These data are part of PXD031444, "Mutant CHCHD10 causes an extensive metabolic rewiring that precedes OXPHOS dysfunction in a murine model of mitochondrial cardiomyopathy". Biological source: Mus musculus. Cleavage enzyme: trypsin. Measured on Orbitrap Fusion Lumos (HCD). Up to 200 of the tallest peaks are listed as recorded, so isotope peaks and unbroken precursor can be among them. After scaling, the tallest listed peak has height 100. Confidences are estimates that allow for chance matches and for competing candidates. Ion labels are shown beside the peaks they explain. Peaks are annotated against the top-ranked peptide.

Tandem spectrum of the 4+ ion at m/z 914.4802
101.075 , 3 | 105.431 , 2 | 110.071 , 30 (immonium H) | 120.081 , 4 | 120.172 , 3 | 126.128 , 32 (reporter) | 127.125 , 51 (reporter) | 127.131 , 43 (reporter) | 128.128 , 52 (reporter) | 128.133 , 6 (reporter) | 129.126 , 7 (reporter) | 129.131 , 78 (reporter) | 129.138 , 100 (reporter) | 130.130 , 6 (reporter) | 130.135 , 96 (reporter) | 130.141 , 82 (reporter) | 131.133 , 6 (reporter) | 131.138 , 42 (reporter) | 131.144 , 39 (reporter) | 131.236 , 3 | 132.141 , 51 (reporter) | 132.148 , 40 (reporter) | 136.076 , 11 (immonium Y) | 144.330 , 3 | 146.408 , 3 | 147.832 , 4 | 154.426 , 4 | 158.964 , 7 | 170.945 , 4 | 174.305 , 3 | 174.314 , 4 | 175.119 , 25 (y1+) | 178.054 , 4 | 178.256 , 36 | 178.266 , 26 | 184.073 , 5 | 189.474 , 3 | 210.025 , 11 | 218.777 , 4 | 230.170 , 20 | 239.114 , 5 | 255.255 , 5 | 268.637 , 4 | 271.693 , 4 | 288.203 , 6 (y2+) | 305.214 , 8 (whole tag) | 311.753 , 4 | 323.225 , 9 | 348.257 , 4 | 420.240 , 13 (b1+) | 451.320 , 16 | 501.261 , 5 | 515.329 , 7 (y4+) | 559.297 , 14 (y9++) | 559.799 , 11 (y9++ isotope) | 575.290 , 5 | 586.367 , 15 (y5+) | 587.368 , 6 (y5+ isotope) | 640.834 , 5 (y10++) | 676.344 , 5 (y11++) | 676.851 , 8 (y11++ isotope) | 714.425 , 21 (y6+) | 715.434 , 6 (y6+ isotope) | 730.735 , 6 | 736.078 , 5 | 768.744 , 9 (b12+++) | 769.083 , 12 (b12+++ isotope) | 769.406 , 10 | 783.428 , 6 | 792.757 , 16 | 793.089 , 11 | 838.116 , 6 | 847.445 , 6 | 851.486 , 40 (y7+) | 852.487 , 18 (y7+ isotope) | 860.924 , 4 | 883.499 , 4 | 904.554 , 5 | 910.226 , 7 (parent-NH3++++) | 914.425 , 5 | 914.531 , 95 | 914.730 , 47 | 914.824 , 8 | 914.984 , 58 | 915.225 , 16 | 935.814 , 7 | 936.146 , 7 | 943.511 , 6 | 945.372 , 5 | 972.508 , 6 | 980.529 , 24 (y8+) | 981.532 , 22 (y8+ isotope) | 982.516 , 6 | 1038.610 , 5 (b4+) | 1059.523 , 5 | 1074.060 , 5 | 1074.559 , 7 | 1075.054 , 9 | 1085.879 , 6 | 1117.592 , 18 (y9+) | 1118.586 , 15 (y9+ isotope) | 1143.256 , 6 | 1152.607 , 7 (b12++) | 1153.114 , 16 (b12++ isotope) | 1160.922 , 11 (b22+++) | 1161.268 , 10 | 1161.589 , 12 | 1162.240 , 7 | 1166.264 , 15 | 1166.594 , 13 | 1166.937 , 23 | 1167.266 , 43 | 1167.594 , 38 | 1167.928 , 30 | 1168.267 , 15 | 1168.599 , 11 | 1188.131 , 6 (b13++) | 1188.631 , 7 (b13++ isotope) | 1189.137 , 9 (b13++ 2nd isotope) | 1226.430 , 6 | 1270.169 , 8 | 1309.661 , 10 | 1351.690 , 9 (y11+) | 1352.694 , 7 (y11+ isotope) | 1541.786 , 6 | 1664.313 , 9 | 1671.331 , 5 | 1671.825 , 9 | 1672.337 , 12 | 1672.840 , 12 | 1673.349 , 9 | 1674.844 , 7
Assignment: [+304.2071]-DAK[+304.2071]DK[+304.2071]LESEMEDAYHEHQANLLR [99%]
Elemental formula: C139[13C]21H255N37[15N]6O51S
Calculated mass: 3653.8929 Da
Mass error: -0.3 ppm
Intensity explained: 56%
Bonds covered: 12 of 22
Protein match: Splicing factor, proline- and glutamine-rich (Sfpq, Q8VIJ6)
Residues: 506-528
Taxon: Mus musculus
Observed mass: 3653.892 Da